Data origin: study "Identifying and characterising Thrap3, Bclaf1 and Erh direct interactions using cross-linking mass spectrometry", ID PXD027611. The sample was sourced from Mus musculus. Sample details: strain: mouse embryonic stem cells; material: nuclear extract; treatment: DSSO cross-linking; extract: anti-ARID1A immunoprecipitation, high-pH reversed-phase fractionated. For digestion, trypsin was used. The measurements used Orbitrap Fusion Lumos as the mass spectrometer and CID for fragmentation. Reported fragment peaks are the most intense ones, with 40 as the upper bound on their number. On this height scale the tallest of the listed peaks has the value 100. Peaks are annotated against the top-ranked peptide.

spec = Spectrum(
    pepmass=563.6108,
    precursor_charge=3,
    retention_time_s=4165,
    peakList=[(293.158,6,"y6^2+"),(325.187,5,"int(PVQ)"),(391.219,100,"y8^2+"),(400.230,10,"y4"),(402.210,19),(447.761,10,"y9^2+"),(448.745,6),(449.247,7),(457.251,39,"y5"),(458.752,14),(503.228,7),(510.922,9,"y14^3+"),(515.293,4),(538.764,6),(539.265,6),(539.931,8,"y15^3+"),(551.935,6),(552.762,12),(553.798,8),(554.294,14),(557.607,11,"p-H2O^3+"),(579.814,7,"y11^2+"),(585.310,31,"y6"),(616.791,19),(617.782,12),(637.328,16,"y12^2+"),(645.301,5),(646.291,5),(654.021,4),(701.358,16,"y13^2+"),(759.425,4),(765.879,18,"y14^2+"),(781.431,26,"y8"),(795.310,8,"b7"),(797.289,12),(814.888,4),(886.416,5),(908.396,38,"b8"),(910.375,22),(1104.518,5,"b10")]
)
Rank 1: ASEQDELLPVQGGPAR, carrying a sodium ion in place of a proton (+21.982 Da) at an undetermined site - high
Source protein: Little elongation complex subunit 1 (Ice1, E9Q286)
Location: 241-256
Protein's organism: Mus musculus
Measured neutral mass: 1687.811 Da